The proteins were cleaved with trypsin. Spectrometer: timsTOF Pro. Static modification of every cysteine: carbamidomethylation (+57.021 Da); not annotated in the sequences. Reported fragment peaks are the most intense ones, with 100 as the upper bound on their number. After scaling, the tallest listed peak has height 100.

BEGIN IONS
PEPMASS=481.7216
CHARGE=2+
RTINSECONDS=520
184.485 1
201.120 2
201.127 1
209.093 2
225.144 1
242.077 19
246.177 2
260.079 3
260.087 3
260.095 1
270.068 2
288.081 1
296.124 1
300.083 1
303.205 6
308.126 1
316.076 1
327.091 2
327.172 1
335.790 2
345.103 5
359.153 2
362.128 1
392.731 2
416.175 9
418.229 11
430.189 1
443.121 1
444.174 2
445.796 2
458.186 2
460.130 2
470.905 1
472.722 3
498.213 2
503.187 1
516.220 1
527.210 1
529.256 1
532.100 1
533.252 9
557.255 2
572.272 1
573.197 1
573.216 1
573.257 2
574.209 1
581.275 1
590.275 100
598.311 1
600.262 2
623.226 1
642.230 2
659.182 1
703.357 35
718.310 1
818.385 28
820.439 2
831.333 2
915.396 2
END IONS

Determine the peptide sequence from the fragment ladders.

With m/z 481.7216 and charge 2+, the precursor has a neutral mass of 961.429 Da.

y series from the C-terminal end, starting value H2O + H+ (19.018):
y2 246.177: +227.159 = a gap that may be K + V (this step gives no order)
y3 303.205: +57.028 = G
y4 418.229: +115.024 = D
y5 533.252: +115.023 = D
y6 590.275: +57.023 = G
y7 703.357: +113.082 = L/I
y8 818.385: +115.028 = D
Going from the last y ion to the whole peptide (MH+): 144.05 = a gap that may be G + S (this step gives no order)

Stepping through the b ions from the N-terminus, beginning from a proton (1.007):
b(n) 260.087: +259.080 = a gap that may be C(+57.02) + V, or M + Q (this step gives no order)
b(n) 430.189: +170.102 = a gap that may be A + V, or G + L/I (this step gives no order)

Reading, N- to C-terminus: [144.05 Da]DLGDDG[227.159 Da] (unresolved stretches are given as masses). Any L could be I.

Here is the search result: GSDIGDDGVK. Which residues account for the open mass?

GS weighs 144.053, for the gap of 144.05.
VK weighs 227.163, for the gap of 227.159.
Total: 961.435 Da calculated, 961.429 Da from the precursor.

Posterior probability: 0.99
Matched peaks:
  246.177 y(2)
  303.205 y(3)
  418.229 y(4)
  533.252 y(5)
  590.275 y(6)
  703.357 y(7)
  818.385 y(8)
  260.087 b(3)
  430.189 b(5)
  516.220 y(5)-NH3
  572.272 y(6)-H2O
  573.257 y(6)-NH3
  242.077 b(3)-H2O
  527.210 b(6)-H2O
  642.230 b(7)-H2O
  472.722 prec-H2O^2
  288.081 internal GDD
  345.103 internal GDDG